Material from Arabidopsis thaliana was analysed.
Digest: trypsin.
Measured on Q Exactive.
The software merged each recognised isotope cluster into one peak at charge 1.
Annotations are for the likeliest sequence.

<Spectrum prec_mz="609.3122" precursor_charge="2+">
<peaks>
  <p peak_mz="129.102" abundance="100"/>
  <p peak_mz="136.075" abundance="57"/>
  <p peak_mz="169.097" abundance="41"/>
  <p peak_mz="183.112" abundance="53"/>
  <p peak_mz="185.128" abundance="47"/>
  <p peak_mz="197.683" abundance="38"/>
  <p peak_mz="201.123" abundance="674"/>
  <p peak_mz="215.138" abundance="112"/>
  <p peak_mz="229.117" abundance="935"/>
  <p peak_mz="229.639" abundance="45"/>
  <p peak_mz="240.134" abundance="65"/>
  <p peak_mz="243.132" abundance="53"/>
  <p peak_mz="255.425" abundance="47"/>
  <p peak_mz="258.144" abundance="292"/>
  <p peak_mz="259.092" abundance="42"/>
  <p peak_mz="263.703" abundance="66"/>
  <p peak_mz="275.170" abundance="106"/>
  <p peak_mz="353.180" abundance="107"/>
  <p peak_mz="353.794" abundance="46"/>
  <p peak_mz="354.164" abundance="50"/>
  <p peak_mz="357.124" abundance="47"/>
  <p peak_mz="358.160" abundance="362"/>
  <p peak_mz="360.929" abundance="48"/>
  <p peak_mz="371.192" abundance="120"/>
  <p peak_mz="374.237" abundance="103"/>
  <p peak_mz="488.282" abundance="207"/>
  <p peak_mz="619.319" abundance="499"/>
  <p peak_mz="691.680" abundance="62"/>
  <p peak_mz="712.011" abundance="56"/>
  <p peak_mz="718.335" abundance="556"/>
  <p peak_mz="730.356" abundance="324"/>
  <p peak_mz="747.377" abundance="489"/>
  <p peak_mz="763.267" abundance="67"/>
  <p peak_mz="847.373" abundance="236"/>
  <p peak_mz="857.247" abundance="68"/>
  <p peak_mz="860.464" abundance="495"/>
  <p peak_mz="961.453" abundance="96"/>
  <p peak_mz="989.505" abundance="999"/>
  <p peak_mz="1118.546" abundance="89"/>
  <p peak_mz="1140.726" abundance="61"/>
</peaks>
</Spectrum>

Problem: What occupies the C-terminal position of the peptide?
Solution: Lysine, K.

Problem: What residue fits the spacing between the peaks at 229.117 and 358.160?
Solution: The spacing comes out at 129.043. That corresponds to glutamate (E), residue mass 129.043.

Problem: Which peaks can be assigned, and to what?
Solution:
y2	275.170
y3	374.237
y4	488.282
y5	619.319
y6	747.377
y7	860.464
y8	989.505
y9	1118.546
b2	229.117
b3	358.160
y1-H2O	129.102
y2-NH3	258.144
a2	201.123
internal EL-CO	215.138
internal EL	243.132
internal EE	259.092
internal ELQ-H2O	353.180
internal ELQ	371.192

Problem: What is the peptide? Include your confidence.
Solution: VEELQMNVQK (confidence 0.99)

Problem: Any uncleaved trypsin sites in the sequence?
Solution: None were missed.

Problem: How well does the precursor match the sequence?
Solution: Calc. m/z 609.3134, error -1.9 ppm.